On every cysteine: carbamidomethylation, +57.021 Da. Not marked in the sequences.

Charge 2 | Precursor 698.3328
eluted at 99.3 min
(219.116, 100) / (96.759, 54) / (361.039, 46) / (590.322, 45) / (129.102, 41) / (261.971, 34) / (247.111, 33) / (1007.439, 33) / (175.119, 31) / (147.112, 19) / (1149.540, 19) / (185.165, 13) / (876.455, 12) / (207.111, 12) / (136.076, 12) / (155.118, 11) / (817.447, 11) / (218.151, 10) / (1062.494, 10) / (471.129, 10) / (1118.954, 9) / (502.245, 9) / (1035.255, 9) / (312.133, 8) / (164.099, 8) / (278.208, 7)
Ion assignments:
y1: 147.112
y2: 218.151
y6: 590.322
y9: 876.455
y12: 1149.540
b2: 247.111
y1-H2O: 129.102
a2: 219.116
Likeliest peptide: M(+15.99)VSDATGQMVAAAK, probability 90%
Formula: C56H98N16O21S2
Theoretical neutral mass: 1394.6534 Da
Precursor error: -1.7 ppm
Backbone bonds with an ion: 5 of 13
Neutral mass: 1394.651 Da
Stretches of unproven order: M1-V2, S3-A5, T6-Q8, M9-A12

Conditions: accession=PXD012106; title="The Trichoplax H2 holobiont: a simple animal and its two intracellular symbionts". The sample derives from Trichoplax sp. H2. Experimental condition: material: whole animals. Peptides were produced with trypsin as the protease. Peptides were fragmented with HCD and the spectra were recorded on Q Exactive.